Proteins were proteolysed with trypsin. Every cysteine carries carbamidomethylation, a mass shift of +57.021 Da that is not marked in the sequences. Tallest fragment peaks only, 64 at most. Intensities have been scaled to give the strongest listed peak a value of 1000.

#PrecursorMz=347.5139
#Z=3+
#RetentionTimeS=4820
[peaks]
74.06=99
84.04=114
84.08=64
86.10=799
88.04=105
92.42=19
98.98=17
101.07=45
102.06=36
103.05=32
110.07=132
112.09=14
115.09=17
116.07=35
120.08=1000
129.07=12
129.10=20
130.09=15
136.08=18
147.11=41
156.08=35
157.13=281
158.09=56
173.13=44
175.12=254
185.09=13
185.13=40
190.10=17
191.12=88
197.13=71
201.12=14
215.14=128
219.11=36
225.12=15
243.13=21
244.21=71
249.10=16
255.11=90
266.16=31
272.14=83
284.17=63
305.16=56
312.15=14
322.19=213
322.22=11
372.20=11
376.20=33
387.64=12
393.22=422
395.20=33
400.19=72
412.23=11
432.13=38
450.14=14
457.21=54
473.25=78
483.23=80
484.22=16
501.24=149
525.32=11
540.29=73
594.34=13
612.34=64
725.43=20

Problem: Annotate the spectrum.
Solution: 74.06: imm. T, 84.04: imm. Q-NH3, 88.04: a1+, 101.07: imm. Q, 112.09: imm. R-NH3, 120.08: imm. F, 158.09: y1-NH3+, 175.12: y1+, 191.12: int FA-CO, 219.11: int FA, 255.11: b2-NH3+, 272.14: b2+, 305.16: y2-NH3+, 322.19: y2+, 372.20: a3+, 376.20: y3-NH3+, 393.22: y3+, 400.19: b3+, 473.25: a4+, 483.23: b4-H2O+, 501.24: b4+, 540.29: y4+

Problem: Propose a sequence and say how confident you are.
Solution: DRQTFAFR
Match confidence: 99%

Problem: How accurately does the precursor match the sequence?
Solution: The mass error is -0.1 ppm, as the calculated m/z is 347.5139.

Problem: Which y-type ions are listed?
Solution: y1, y2, y3 and y4.